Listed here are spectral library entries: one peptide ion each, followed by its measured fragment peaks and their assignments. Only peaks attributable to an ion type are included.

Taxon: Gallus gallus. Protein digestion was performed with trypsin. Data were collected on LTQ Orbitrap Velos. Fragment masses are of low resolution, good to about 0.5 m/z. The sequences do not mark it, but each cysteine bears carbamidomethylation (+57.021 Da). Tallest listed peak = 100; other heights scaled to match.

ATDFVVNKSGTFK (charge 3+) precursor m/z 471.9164
621.51: 100 <y11^2>
563.94: 17 <y10^2>
672.11: 14 <y12^2>
490.49: 6 <y9^2>
440.77: 4 <y8^2>
539.24: 3 <y5>
Confidence in the match: very strong